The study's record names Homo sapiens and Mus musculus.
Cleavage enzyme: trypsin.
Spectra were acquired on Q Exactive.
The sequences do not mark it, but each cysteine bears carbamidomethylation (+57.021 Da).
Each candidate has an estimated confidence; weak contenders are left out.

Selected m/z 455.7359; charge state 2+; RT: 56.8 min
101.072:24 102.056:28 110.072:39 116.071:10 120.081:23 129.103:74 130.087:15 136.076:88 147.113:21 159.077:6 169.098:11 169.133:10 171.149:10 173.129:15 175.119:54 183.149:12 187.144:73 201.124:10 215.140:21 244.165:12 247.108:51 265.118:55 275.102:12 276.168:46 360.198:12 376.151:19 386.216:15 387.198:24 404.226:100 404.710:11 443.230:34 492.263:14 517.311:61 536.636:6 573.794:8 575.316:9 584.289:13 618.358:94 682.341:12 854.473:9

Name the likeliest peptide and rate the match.
EYTLQTR (99%)

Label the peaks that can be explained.
175.119: y1 | 276.168: y2 | 404.226: y3 | 517.311: y4 | 618.358: y5 | 386.216: y3-18 | 387.198: y3-17 | 275.102: b2-18 | 376.151: b3-18 | 102.056: a1 | 265.118: a2 | 187.144: int TL-28 | 215.140: int TL | 101.072: imm Q | 136.076: imm Y

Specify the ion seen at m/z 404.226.
m/z 404.226 is due to y3, that is, the last 3 residues (QTR), charge 1+.